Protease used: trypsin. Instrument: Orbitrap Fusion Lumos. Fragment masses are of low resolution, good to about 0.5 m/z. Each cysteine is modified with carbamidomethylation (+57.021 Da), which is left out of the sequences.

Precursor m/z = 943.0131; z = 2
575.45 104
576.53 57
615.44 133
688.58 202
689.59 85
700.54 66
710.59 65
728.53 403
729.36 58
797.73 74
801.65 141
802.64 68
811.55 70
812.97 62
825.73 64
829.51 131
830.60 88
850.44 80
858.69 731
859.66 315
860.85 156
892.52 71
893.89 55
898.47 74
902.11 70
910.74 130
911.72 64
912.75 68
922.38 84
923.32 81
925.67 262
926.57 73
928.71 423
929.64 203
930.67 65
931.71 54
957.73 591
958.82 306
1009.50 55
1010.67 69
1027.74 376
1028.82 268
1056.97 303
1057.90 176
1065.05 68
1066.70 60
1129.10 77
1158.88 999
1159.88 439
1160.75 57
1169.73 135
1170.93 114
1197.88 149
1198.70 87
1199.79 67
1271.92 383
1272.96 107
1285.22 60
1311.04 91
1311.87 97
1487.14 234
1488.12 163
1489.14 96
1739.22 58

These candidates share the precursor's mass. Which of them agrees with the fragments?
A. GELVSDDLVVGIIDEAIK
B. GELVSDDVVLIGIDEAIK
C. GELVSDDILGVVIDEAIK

The answer is A. Matched b and y ions per candidate: 17 for A, 12 for B and 12 for C.

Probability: 0.99
Assignments: 575.45 -> y5+ | 688.58 -> y6+ | 689.59 -> y6+ 13C | 700.54 -> y13++ | 801.65 -> y7+ | 802.64 -> y7+ 13C | 811.55 -> b8-H2O+ | 829.51 -> b8+ | 830.60 -> b8+ 13C | 850.44 -> y16++ | 858.69 -> y8+ | 859.66 -> y8+ 13C | 910.74 -> b9-H2O+ | 911.72 -> b9-H2O+ 13C | 928.71 -> b9+ | 929.64 -> b9+ 13C | 957.73 -> y9+ | 958.82 -> y9+ 13C | 1027.74 -> b10+ | 1028.82 -> b10+ 13C | 1056.97 -> y10+ | 1057.90 -> y10+ 13C | 1066.70 -> b11-H2O+ | 1169.73 -> y11+ or a12+ | 1197.88 -> b12+ | 1198.70 -> b12+ 13C | 1311.04 -> b13+ | 1487.14 -> y14+ | 1488.12 -> y14+ 13C | 1739.22 -> b17+